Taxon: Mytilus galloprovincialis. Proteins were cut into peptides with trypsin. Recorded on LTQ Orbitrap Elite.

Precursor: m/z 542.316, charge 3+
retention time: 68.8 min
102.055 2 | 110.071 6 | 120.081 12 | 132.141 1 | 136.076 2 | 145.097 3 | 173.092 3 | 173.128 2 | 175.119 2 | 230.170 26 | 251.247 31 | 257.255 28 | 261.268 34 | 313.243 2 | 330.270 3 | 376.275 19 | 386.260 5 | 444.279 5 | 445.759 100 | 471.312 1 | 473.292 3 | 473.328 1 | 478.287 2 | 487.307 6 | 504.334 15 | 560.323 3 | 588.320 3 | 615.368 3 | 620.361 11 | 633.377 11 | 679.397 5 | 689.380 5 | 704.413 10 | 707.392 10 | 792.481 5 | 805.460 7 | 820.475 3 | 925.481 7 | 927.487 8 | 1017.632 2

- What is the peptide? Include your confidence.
  FK[+229.1629]DSLTAEQK[+229.1629]
Assignment confidence: 99%

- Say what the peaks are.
  102.055: E immonium | 120.081: F immonium | 230.170: tag ion | 376.275: y1 | 487.307: y2-NH3 | 504.334: y2 | 560.323: int(K[+229.1629]DS) | 615.368: y3-H2O | 620.361: b3 | 633.377: y3 | 679.397: a4 | 689.380: b4-H2O | 704.413: y4 | 707.392: b4 | 792.481: a5 | 805.460: y5 | 820.475: b5

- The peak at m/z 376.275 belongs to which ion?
  At m/z 376.275: y1, corresponding to the last residue (K), charge 1+.

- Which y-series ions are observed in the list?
  y1, y2, y3, y4 and y5.

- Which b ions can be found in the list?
  b3, b4 and b5.

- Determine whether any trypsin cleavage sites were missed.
  1 skipped, after K2.